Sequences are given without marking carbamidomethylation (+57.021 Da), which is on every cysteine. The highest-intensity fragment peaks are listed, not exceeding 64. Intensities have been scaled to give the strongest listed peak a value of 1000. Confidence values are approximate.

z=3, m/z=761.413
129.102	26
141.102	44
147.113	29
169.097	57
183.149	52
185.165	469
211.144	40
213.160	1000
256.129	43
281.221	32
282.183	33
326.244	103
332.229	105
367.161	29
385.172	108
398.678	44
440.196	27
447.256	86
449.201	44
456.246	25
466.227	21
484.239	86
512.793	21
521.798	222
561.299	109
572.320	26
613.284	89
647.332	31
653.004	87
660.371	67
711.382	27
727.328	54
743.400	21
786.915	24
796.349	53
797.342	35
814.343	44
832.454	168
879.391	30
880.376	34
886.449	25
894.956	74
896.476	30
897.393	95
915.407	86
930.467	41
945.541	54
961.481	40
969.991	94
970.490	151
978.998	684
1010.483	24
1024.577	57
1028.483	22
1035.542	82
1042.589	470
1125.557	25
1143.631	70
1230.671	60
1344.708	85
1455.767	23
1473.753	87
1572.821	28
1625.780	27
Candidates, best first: {"VLIPASEVENSTPLATVNN[Deamidated]GKK": 0.99}
Formula: C99H168N26O35
Calculated monoisotopic mass: 2281.2165 Da
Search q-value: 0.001
Protein match: SspA (sspA, C5H8J4)
Residues: 210-231
Protein's organism: Aspergillus oryzae
Measured neutral mass: 2281.217 Da
Order not shown by the fragments: V1-L2, S6-E7, A15-T16, G20-K21
Peak labels: 129.102 y1-H2O | 141.102 int PA-CO | 147.113 y1 | 169.097 int PA | 183.149 int IP-CO | 185.165 a2 | 211.144 int IP | 213.160 b2 | 256.129 int PAS | 282.183 int IPA | 326.244 b3 | 332.229 y3 | 385.172 int PASE | 447.256 y4 | 484.239 int PASEV | 512.793 y10-H2O 2+ | 521.798 y10 2+ | 561.299 y5 | 572.320 y11 2+ | 613.284 int PASEVE | 653.004 y19 3+ | 660.371 y6 | 743.400 y7-H2O | 786.915 y15 2+ | 832.454 y8 | 894.956 y17 2+ | 930.467 y18 2+ | 945.541 y9 | 969.991 y19-H2O 2+ | 970.490 y19-NH3 2+ | 978.998 y19 2+ | 1024.577 y10-H2O | 1035.542 y20 2+ | 1042.589 y10 | 1143.631 y11 | 1230.671 y12 | 1344.708 y13 | 1473.753 y14 | 1572.821 y15

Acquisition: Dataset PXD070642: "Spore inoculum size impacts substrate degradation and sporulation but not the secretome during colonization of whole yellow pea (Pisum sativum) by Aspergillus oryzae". Species in the dataset: Lathyrus oleraceus and Aspergillus oryzae RIB40. Sample conditions: material: aqueous extract of colonized pea; time: 7 days; medium: whole yellow pea (solid-state fermentation). Enzymatic digestion was performed using trypsin. Spectrometer: Orbitrap Exploris 480.